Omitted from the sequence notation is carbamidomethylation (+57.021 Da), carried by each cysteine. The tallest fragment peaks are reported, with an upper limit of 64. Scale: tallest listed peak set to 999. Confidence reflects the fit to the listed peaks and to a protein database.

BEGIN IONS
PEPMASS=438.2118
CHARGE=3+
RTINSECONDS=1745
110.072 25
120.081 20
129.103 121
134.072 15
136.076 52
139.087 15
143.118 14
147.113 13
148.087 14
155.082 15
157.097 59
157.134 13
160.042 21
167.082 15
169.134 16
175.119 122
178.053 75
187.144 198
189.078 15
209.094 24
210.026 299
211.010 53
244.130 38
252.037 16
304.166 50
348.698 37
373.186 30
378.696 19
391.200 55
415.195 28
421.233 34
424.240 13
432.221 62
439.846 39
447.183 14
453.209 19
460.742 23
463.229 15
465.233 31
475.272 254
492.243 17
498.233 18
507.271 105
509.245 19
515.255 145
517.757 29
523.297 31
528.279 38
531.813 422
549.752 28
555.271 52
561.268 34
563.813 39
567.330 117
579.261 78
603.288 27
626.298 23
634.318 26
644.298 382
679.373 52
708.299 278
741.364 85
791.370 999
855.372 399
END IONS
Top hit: TLDKFEM[Oxidation]QER
Match confidence: 99%
Chemical formula: C55H89N15O20S
Mass error: +0.5 ppm
Cleavages seen: 8 of 9
Species: Chlamydomonas reinhardtii
Neutral mass: 1311.614 Da
Residues whose order the peaks leave open: T1-L2
Ions assigned: imm(F) at 120.08, y1 at 175.12, a2 at 187.14, y2 at 304.17, DKF internal at 391.20, y3-NH3 at 415.20, y3 at 432.22, y7++ at 492.24, y8++ at 549.75, y4 at 579.26, y5 at 708.30, y6-CH4SO at 791.37, y6 at 855.37

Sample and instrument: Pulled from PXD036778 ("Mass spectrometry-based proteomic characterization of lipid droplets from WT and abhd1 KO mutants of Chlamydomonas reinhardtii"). Biological source: Chlamydomonas reinhardtii. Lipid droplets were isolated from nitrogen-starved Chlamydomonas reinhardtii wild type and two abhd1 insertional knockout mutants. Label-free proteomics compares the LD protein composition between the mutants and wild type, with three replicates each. Conditions of this sample: material: isolated lipid droplets; treatment: nitrogen starvation; genotype: wild type. Digested with trypsin. Instrument = Q Exactive HF.